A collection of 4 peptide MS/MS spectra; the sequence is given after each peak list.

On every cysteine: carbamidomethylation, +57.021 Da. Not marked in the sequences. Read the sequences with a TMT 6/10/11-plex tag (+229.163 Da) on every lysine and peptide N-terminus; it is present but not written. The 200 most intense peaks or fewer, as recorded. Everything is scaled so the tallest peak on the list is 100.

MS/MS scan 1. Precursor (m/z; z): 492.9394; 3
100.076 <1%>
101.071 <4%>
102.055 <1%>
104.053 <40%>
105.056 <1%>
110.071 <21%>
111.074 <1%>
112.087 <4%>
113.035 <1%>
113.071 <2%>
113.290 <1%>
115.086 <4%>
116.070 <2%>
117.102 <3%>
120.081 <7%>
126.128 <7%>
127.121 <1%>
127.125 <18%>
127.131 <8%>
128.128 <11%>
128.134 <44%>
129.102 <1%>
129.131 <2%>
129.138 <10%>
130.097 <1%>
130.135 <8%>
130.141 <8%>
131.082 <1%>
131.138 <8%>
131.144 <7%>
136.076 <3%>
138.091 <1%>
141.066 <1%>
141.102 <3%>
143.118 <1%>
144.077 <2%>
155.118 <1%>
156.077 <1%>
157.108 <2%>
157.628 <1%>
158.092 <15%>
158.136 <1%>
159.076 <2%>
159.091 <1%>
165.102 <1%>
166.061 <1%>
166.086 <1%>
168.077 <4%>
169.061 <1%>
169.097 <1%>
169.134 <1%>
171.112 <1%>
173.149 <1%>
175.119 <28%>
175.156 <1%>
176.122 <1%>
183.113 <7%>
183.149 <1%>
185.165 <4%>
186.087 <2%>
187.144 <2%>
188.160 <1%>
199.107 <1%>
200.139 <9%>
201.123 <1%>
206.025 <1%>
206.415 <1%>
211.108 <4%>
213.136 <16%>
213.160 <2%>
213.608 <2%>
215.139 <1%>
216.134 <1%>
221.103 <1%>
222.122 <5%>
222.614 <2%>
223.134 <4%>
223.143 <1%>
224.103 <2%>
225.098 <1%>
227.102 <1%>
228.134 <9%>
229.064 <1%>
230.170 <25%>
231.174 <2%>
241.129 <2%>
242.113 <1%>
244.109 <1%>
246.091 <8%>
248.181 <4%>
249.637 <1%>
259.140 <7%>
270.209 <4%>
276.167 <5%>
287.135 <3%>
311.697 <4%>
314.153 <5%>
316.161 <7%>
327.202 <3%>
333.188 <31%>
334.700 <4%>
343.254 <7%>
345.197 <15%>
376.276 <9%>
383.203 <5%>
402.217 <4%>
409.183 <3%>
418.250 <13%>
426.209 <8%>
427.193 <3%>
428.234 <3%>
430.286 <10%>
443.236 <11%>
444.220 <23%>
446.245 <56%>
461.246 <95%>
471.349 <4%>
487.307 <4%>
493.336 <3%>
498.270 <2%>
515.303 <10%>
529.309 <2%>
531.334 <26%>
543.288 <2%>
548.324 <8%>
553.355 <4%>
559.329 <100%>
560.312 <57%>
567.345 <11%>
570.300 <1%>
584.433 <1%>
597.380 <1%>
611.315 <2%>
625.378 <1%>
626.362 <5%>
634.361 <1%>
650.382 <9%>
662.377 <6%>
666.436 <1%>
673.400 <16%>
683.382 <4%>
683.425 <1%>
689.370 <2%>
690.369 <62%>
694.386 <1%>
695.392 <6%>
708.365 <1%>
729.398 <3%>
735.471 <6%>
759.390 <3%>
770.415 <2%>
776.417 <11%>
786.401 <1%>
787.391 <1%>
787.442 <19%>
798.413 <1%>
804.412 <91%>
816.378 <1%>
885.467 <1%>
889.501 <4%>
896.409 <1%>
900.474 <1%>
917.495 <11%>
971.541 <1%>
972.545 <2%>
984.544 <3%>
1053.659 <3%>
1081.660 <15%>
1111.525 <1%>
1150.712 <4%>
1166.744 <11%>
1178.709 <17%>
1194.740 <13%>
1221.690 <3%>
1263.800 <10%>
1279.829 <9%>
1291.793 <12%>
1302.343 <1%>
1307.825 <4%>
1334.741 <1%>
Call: DTLMNLVQGTR
Estimated probability: 0.99
Mods: only the fixed ones | Bond coverage: 10 of 10 | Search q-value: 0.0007 | Measured neutral mass: 1475.796 Da
Labelled peaks: 101.07 is imm(Q), 104.05 is imm(M), 105.06 is imm(M) M+1, 112.09 is imm(R-NH3), 126.13 is reporter ion, 127.12 is reporter ion, 127.13 is reporter ion, 127.13 is reporter ion, 128.13 is reporter ion, 128.13 is reporter ion, 129.13 is reporter ion, 129.14 is reporter ion, 130.14 is reporter ion, 130.14 is reporter ion, 131.08 is int(GT-CO), 131.14 is reporter ion, 131.14 is reporter ion, 141.07 is int(GT-H2O), 157.11 is y1-H2O, 158.09 is y1-NH3, 159.08 is int(GT), 175.12 is y1, 176.12 is y1 M+1, 185.17 is int(LV-CO), 186.09 is int(QG), 187.14 is int(TL-CO), 200.14 is int(NL-CO), 213.16 is int(LV), 215.14 is int(TL), 222.12 is y4-H2O²⁺, 222.61 is y4-NH3²⁺, 228.13 is int(NL), 230.17 is cleaved tag, 231.17 is cleaved tag M+1, 246.09 is int(MN), 259.14 is y2-NH3, 276.17 is y2, 287.14 is int(QGT), 316.16 is y3-NH3, 327.20 is int(NLV), 333.19 is y3, 345.20 is b1, 418.25 is a2, 428.23 is b2-H2O, 443.24 is y4-H2O, 444.22 is y4-NH3, 446.25 is b2, 461.25 is y4, 531.33 is a3, 543.29 is y5-NH3, 559.33 is b3, 560.31 is y5, 662.38 is a4, 673.40 is y6, 690.37 is b4, 770.42 is y7-NH3, 776.42 is a5, 786.40 is b5-H2O, 787.39 is b5-NH3, 787.44 is y7, 804.41 is b5, 889.50 is a6, 900.47 is b6-NH3, 917.50 is b6

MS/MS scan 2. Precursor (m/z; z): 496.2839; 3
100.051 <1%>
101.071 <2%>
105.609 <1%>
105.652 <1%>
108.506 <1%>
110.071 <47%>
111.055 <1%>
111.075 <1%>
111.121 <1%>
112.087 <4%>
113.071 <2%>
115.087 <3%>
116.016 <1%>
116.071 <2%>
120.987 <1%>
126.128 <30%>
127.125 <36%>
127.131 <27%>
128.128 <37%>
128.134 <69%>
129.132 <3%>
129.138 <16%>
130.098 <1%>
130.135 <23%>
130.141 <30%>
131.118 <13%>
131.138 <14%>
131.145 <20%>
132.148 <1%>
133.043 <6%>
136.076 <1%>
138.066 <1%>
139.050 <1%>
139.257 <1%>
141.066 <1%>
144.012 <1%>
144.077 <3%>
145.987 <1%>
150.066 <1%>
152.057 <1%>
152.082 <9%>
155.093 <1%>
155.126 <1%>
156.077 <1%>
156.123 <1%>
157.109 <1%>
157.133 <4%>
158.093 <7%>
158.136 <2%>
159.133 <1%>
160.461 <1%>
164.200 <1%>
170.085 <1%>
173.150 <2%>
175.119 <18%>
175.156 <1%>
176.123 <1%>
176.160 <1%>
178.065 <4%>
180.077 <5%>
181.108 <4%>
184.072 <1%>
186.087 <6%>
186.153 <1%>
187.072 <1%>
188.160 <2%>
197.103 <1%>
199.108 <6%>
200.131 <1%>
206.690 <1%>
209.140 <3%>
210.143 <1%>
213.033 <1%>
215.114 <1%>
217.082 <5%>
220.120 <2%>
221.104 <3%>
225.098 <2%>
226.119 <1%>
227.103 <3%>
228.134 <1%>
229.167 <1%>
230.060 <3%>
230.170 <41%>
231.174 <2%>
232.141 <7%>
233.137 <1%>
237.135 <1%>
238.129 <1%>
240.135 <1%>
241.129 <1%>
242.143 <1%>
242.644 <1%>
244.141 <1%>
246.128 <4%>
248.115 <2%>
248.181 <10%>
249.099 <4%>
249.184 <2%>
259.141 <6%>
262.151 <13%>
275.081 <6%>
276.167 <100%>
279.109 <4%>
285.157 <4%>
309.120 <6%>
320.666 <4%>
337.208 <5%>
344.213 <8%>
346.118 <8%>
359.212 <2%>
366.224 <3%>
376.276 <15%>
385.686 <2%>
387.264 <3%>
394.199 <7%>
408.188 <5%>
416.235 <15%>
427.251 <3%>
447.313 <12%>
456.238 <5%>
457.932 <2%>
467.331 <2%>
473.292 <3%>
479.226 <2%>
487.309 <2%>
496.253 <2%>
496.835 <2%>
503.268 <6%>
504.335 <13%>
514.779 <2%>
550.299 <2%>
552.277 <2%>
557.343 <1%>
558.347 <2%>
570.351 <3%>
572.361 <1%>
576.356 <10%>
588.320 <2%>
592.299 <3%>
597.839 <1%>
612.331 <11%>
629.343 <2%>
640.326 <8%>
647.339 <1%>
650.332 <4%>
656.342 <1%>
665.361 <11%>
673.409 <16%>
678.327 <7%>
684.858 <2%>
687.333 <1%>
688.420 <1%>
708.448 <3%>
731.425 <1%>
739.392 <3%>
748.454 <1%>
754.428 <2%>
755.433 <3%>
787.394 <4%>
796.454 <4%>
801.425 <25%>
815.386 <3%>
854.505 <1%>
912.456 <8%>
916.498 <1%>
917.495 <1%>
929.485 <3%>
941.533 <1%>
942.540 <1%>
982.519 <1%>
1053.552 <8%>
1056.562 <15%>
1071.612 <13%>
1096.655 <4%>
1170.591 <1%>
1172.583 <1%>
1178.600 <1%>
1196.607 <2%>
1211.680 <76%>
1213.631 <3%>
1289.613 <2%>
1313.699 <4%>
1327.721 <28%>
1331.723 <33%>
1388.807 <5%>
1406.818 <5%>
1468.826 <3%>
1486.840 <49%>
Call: ADSHVKDTR
Estimated probability: 0.99
Mods: only the fixed ones | Bond coverage: 7 of 8 | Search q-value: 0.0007 | Measured neutral mass: 1485.830 Da
Labelled peaks: 110.07 is imm(H), 111.08 is imm(H) M+1, 112.09 is imm(R-NH3), 126.13 is reporter ion, 127.13 is reporter ion, 127.13 is reporter ion, 128.13 is reporter ion, 128.13 is reporter ion, 129.13 is reporter ion, 129.14 is reporter ion, 130.14 is reporter ion, 130.14 is reporter ion, 131.14 is reporter ion, 131.15 is reporter ion, 132.15 is reporter ion M+1, 157.11 is y1-H2O, 158.09 is y1-NH3, 175.12 is y1, 176.12 is y1 M+1, 230.17 is cleaved tag, 231.17 is cleaved tag M+1, 259.14 is y2-NH3, 276.17 is y2, 320.67 is b4²⁺, 416.24 is b2, 503.27 is b3, 572.36 is int(VKD), 612.33 is a4, 640.33 is b4, 673.41 is int(VKDT), 731.43 is y4-NH3, 739.39 is b5, 748.45 is y4, 1071.61 is y7, 1096.66 is b6, 1211.68 is b7, 1486.84 is precursor

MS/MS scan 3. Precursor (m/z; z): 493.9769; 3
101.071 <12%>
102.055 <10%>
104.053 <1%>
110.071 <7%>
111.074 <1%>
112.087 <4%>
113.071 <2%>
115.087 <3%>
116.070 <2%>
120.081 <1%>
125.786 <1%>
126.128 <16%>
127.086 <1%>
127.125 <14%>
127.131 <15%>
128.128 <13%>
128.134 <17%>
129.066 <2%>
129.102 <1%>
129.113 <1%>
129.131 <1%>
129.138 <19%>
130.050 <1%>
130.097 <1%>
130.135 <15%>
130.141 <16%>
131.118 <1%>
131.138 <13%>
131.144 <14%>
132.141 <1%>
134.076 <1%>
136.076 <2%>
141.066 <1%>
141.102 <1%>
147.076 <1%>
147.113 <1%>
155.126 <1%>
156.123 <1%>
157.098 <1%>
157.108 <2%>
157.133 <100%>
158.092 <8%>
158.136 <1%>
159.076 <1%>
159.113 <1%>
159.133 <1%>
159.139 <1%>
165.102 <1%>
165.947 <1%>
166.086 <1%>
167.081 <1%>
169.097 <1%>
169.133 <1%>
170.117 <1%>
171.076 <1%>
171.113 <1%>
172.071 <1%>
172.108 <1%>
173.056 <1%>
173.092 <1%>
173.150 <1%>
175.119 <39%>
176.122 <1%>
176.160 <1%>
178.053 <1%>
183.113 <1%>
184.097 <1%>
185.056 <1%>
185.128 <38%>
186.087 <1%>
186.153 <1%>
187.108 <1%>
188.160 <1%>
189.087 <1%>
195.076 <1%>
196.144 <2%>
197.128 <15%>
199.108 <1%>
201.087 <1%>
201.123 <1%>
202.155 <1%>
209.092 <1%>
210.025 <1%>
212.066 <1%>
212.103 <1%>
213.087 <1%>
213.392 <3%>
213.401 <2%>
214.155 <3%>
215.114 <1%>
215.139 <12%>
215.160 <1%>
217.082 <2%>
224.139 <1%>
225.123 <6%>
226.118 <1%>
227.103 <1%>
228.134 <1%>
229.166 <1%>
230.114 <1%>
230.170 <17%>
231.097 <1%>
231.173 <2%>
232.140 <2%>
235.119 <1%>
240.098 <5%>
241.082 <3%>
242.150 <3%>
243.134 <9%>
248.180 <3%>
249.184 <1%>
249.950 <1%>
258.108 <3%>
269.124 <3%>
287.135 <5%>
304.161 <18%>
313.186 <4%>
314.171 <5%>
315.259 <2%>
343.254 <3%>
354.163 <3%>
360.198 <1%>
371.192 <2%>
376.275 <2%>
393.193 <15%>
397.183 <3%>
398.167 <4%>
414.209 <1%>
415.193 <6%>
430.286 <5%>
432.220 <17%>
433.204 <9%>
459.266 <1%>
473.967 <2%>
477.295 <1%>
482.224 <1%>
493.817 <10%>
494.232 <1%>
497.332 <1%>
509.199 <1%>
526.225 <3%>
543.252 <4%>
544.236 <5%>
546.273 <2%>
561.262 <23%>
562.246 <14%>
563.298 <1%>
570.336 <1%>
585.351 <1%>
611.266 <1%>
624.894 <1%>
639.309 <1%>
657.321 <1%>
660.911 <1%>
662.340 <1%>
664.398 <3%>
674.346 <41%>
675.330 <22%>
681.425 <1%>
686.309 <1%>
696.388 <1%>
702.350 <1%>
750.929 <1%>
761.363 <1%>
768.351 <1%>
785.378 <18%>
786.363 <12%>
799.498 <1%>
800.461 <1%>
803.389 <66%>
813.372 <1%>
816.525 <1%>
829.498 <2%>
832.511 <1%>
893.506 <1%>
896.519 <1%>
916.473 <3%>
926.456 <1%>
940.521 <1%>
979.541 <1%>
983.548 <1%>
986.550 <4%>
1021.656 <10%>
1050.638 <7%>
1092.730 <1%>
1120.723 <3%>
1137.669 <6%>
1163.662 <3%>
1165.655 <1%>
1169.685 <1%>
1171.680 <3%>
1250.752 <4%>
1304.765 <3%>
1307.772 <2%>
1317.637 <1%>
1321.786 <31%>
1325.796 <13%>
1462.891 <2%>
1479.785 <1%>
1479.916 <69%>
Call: LSPHKVQGR
Estimated probability: 0.90
Mods: only the fixed ones | Bond coverage: 8 of 8 | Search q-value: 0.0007 | Measured neutral mass: 1478.909 Da
Labelled peaks: 101.07 is imm(Q), 110.07 is imm(H), 111.07 is imm(H) M+1, 112.09 is imm(R-NH3), 126.13 is reporter ion, 127.13 is reporter ion, 127.13 is reporter ion, 128.13 is reporter ion, 128.13 is reporter ion, 129.11 is imm(R), 129.13 is reporter ion, 129.14 is reporter ion, 130.14 is reporter ion, 130.14 is reporter ion, 131.14 is reporter ion, 131.14 is reporter ion, 132.14 is reporter ion M+1, 157.11 is y1-H2O, 158.09 is y1-NH3, 175.12 is y1, 176.12 is y1 M+1, 215.11 is y2-NH3, 230.17 is cleaved tag, 231.17 is cleaved tag M+1, 232.14 is y2, 315.26 is a1, 343.25 is b1, 360.20 is y3, 430.29 is b2, 459.27 is y4, 477.30 is y6²⁺, 624.89 is b7²⁺, 664.40 is b4, 799.50 is y5-NH3, 816.53 is y5, 1021.66 is b5, 1050.64 is y7, 1092.73 is a6, 1120.72 is b6, 1137.67 is y8, 1479.92 is precursor

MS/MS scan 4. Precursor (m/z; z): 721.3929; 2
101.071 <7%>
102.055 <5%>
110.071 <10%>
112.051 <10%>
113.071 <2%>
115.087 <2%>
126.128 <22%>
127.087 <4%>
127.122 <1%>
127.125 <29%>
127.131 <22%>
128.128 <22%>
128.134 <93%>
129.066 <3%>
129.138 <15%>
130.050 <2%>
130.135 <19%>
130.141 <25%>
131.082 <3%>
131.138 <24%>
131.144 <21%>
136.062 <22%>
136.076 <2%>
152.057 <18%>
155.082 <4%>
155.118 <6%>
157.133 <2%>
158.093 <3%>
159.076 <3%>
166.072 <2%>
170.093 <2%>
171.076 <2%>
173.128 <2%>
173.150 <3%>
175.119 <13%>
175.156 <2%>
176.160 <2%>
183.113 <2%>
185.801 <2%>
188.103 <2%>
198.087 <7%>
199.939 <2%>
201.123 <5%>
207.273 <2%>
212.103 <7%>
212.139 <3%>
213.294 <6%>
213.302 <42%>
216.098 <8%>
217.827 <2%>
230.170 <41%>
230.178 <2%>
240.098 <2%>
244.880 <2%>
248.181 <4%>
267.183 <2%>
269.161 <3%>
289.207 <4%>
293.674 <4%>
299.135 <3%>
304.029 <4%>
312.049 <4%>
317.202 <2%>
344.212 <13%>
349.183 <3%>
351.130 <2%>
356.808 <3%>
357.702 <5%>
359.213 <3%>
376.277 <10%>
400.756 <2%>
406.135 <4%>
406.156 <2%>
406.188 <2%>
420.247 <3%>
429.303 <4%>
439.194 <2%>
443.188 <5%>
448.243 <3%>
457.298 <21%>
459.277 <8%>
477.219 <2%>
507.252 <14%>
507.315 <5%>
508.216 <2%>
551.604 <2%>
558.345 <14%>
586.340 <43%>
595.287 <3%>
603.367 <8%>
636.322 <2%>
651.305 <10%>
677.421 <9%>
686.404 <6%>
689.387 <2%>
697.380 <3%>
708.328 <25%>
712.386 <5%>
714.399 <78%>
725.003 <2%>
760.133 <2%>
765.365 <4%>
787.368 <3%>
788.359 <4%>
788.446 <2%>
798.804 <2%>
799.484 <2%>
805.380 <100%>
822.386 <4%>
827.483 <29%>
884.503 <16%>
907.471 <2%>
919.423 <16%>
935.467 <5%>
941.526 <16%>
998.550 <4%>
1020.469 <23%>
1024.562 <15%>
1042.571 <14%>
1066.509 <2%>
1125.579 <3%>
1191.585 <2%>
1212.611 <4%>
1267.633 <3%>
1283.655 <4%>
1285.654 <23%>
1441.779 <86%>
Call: SMSTEGLMK
Estimated probability: 0.90
Mods: only the fixed ones | Bond coverage: 7 of 8 | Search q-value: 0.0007 | Measured neutral mass: 1440.771 Da
Labelled peaks: 102.06 is imm(E), 126.13 is reporter ion, 127.12 is reporter ion, 127.13 is reporter ion, 127.13 is reporter ion, 128.13 is reporter ion, 128.13 is reporter ion, 129.14 is reporter ion, 130.14 is reporter ion, 130.14 is reporter ion, 131.14 is reporter ion, 131.14 is reporter ion, 230.17 is cleaved tag, 289.21 is a1, 317.20 is b1, 376.28 is y1, 420.25 is a2, 448.24 is b2, 507.32 is y2, 603.37 is y3-NH3, 636.32 is b4, 677.42 is y4, 712.39 is precursor-H2O²⁺, 765.37 is b5, 788.45 is y5-H2O, 822.39 is b6, 907.47 is a7, 935.47 is b7, 1066.51 is b8, 1125.58 is y8, 1441.78 is precursor

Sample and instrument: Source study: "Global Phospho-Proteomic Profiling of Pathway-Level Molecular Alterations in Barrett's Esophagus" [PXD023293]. Sample from Homo sapiens. Pilot study mapping proteome and phosphoproteome changes in Barrett's esophagus lesions versus paired adjacent normal squamous tissue and biopsies from non-Barrett's patients. Two cohorts of ten biopsies each (discovery, deeply fractionated; validation, shallow) were TMT-multiplexed, with phosphopeptide enrichment. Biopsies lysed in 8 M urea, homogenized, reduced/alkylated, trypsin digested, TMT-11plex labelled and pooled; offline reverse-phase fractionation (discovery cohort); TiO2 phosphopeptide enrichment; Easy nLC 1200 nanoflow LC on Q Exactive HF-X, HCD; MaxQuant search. Peptides were produced with trypsin as the protease. Spectra from Q Exactive HF-X. Fragment m/z values are singly charged equivalents where a charge could be assigned, and as recorded otherwise.